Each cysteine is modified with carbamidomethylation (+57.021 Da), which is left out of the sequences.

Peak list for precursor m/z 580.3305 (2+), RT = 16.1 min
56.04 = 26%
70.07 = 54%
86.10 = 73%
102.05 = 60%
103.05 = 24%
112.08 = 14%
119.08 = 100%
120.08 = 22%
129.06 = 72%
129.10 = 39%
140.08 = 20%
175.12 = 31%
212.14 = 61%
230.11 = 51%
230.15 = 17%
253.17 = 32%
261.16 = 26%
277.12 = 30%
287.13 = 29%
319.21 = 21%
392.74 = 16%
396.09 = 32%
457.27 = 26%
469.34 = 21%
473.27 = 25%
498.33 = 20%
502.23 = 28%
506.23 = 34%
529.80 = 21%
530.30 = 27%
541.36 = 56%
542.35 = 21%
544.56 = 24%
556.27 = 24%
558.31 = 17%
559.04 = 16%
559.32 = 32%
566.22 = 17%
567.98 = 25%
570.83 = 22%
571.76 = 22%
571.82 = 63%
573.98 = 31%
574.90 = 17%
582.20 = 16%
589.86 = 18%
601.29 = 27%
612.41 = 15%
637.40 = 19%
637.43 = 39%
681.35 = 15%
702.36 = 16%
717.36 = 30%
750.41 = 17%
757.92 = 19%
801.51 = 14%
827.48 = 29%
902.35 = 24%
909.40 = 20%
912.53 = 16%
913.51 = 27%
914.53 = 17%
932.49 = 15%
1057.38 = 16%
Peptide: TQEFLLRPR
How sure: 98%
Modifications: none
Chemical formula: C52H86N16O14
Monoisotopic mass: 1158.6509 Da
Error: -3.9 ppm
Bonds covered: 6 of 8
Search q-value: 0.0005
Source protein: Jacalin-type lectin domain-containing protein (A0A3Q2GVZ5)
Position in protein: 73-81
Protein's organism: Equus caballus
Neutral mass: 1158.646 Da
Ions assigned:
immonium P	70.07
immonium L/I	86.10
immonium E	102.05
immonium F	120.08
y1	175.12
b2	230.11
y5-17^2	319.21
y6-17^2	392.74
y7-17^2	457.27
b4	506.23
y8^2	529.80
y8^2 iso1	530.30
y4	541.36
parent-17^2	571.82
b5-18	601.29
y5-17	637.40
y6	801.51
y7-18	912.53
y7-17	913.51

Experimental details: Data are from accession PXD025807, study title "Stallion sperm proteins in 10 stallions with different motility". This one is from Equus caballus. Experimental condition: material: spermatozoa; method: reversed-phase UHPLC, positive ESI, Q-TOF, auto MS/MS, label-free. Peptides were produced with trypsin as the protease. Fragmentation | CID.